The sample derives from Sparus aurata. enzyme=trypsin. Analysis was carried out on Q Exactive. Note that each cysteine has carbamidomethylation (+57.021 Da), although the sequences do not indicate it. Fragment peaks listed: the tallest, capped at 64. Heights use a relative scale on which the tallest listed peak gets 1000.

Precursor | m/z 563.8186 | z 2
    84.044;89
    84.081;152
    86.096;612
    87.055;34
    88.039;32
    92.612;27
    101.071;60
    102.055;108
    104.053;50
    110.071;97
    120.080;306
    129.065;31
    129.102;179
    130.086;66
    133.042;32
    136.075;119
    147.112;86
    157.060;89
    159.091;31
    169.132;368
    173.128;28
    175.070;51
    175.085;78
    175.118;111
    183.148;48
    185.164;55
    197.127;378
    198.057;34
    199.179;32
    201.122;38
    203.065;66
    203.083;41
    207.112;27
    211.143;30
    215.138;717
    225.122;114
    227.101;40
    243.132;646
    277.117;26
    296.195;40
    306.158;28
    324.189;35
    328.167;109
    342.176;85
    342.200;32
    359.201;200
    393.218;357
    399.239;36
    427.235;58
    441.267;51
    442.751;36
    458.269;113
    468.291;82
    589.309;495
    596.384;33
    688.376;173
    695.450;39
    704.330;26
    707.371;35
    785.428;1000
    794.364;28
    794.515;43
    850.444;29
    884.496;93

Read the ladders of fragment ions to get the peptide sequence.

The precursor's neutral mass is 1125.623 Da, given m/z 563.8186 and charge 2+.

With water plus a proton (19.018) as the starting point, the y ladder from the C-terminus reads:
y1 175.118: +156.100 = R
y3 359.201: +184.083 = a gap (could be P + S, in either order)
y4 458.269: +99.068 = V
y5 589.309: +131.040 = M
y6 688.376: +99.067 = V
y7 785.428: +97.052 = P
y8 884.496: +99.068 = V
Whole peptide (MH+) minus the last y ion: 242.13 = a gap (could be E + L/I, or K + N, in either order)

b-ion ladder, read starting at the N-terminus, from a single proton (1.007):
b2 243.132: +242.125 = a gap (could be E + L/I, or K + N, in either order)
b3 342.200: +99.068 = V

What the steps support is {242.125}VPVMV{184.083}R; they leave the rest open.

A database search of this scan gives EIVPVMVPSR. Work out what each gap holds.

- EI: calculated 242.127, observed 242.125
- PS: calculated 184.085, observed 184.083
The whole peptide comes to 1125.622 Da, against 1125.623 measured.

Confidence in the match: 99%
Peaks accounted for: 785.428 is y7, 215.138 is a2, 243.132 is b2, 86.096 is imm L/I, 589.309 is y5, 197.127 is internal VP, 169.132 is internal VP-CO, 393.218 is y7^2+, 359.201 is y3, 688.376 is y6, 225.122 is b2-H2O, 458.269 is y4, 175.118 is y1, 328.167 is internal PVM, 102.055 is a1, 884.496 is y8, 84.044 is imm E-H2O, 342.176 is y3-NH3, 427.235 is internal VPVM, 104.053 is imm M, 296.195 is internal VPV, 442.751 is y8^2+, 324.189 is b3-H2O, 342.200 is b3